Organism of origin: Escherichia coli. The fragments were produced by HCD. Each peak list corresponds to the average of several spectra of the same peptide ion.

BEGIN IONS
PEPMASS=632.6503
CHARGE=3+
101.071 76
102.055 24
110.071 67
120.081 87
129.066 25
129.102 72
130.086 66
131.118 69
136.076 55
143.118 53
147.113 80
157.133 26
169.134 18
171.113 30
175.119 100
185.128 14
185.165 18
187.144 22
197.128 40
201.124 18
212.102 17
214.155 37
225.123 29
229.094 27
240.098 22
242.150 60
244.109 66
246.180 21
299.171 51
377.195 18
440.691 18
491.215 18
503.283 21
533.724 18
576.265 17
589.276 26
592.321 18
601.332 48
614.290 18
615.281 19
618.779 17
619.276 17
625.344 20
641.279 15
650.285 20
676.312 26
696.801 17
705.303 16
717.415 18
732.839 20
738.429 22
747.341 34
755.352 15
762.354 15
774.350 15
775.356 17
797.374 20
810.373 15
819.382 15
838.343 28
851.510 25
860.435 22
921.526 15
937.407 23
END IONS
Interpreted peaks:
147.113: y1
246.180: y2
503.283: y4
717.415: y6
242.150: b2
129.102: y1-H2O
130.086: y1-NH3
755.352: y13-NH3 2+
819.382: y14-NH3 2+
225.123: b2-NH3
214.155: a2
101.071: immonium Q
102.055: immonium E
Proposed peptides:
  LQQIEEETGLTIEQVK + a potassium ion in place of a proton (+37.956 Da) (site open) - high, 90%
Protein: RNA polymerase sigma factor RpoD (rpoD, P00579)
Protein's organism: Escherichia coli